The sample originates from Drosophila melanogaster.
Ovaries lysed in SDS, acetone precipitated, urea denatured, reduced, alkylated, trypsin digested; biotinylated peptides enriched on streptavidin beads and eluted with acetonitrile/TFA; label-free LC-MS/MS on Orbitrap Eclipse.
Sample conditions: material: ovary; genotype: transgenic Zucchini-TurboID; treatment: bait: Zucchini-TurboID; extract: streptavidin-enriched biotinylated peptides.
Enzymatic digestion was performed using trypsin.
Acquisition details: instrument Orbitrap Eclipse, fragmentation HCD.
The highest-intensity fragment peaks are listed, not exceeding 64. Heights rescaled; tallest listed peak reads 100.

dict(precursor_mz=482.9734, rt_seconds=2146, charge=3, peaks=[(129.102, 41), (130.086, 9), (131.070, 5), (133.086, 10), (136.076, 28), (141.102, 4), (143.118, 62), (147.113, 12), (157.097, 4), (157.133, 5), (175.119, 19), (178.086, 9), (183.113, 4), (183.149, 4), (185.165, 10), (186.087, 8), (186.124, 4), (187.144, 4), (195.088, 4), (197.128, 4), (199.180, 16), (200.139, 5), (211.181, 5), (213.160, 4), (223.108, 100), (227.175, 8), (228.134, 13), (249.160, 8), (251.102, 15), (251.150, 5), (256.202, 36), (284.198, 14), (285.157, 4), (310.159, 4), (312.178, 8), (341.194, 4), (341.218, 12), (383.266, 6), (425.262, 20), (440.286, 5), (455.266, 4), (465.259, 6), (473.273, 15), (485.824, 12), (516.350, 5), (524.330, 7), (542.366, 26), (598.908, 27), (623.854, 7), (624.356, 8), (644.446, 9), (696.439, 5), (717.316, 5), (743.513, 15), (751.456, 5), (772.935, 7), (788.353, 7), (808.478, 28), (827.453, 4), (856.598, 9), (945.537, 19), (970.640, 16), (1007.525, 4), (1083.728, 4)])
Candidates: {"SYILNIVKQIKK": 0.99}
PTMs: none; Bonds covered: 8 of 11; Protein: T-complex protein 1 subunit delta (CCT4, Q9VK69); Protein positions: 275-286; Species: Drosophila melanogaster; Order not fixed by the main ion series: S1-Y2, Q9-K11
Fragment annotation: 223.108 -> a2 | 129.102 -> y1-H2O | 136.076 -> immonium Y | 598.908 -> y10(2+) | 542.366 -> y9(2+) | 970.640 -> y8 | 251.102 -> b2 | 743.513 -> y6 | 147.113 -> y1 | 485.824 -> y8(2+) | 341.218 -> int ILN | 644.446 -> y5 | 130.086 -> y1-NH3 | 856.598 -> y7 | 440.286 -> int LNIV | 516.350 -> y4 | 1083.728 -> y9